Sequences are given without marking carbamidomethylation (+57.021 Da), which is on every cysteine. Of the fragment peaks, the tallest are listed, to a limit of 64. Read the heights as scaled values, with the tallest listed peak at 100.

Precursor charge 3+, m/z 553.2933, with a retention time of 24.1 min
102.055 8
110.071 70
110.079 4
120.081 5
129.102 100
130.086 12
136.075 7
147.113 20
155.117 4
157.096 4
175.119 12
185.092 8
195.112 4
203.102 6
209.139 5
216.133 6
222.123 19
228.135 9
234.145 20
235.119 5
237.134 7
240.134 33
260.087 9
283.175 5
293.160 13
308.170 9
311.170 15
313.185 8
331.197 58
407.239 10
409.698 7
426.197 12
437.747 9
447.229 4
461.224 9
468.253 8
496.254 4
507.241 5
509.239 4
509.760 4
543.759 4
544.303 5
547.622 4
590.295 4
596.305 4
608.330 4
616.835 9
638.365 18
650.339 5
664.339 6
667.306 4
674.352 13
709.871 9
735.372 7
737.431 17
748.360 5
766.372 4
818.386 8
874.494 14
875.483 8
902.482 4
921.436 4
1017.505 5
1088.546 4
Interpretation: EKAN[Ammonia-loss]GTTVHVGIHPSK
Probability: 0.75
Not ruled out: something unlisted, probability 0.25
Ions assigned: 147.11 y1, 234.15 y2, 331.20 y3, 468.25 y4, 638.37 y6, 737.43 y7, 874.49 y8, 437.75 y8²⁺, 616.84 y12²⁺, 426.20 b4, 921.44 b9, 461.22 b9²⁺, 664.34 b13²⁺, 129.10 y1-H2O, 130.09 y1-NH3, 216.13 y2-H2O, 313.19 y3-H2O, 157.10 y3-H2O²⁺, 608.33 y12-NH3²⁺, 240.13 b2-H2O, 311.17 b3-H2O, 667.31 b7-H2O, 766.37 b8-H2O, 102.06 a1, 547.62 p-NH3³⁺, 185.09 int PS, 203.10 int TT, 209.14 int VH-CO, 235.12 int HP, 237.13 int VH, 308.17 int GIH, 407.24 int HVGI, 110.07 immonium H

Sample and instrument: Source organism: Homo sapiens. Protein cleavage by trypsin. Spectra were acquired by HCD fragmentation; the instrument was Orbitrap Exploris 240.